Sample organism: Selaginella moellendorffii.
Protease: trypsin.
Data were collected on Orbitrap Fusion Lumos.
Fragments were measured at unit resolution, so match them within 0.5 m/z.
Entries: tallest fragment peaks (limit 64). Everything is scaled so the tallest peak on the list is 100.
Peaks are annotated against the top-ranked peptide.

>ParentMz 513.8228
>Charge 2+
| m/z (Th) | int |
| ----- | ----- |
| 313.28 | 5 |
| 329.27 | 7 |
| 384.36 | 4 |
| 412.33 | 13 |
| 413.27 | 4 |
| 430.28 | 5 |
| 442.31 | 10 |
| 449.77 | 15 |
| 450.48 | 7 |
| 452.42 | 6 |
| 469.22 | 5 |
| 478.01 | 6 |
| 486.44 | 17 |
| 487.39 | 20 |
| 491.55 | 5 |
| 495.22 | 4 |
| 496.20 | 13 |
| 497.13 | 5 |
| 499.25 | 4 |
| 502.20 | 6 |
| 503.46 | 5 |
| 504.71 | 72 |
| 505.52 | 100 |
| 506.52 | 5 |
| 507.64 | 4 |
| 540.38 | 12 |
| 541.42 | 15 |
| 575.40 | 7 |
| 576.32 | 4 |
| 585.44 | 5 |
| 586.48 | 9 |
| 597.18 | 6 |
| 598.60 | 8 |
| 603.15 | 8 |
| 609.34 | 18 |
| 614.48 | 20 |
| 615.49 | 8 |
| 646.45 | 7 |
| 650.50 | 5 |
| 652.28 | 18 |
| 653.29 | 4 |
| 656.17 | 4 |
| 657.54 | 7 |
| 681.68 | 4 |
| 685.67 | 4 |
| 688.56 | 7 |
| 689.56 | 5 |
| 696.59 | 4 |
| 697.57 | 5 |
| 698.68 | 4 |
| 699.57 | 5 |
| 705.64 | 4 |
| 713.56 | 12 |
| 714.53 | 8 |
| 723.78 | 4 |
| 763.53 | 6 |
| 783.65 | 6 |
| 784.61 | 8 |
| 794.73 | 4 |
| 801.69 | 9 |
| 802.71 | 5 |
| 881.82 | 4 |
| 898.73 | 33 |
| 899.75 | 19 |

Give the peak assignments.
575.40 = y5; 801.69 = y7; 898.73 = y8; 449.77 = y8 2+; 452.42 = b4; 696.59 = b6; 313.28 = y3-H2O; 504.71 = precursor-H2O 2+; 802.71 = y7 M+1; 899.75 = y8 M+1

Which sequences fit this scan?
KPLIIMSPK, probability 98%

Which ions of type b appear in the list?
b4 and b6.

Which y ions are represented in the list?
y5, y7 and y8.

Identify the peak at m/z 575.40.
The ion y5 gives the peak at m/z 575.40; it corresponds to the last 5 residues (IMSPK), charge 1+.

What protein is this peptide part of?
2-oxoglutarate dehydrogenase, mitochondrial (SELMODRAFT_93779, D8RHR0), residues 791 to 799 (other genes whose proteins hold it: 1).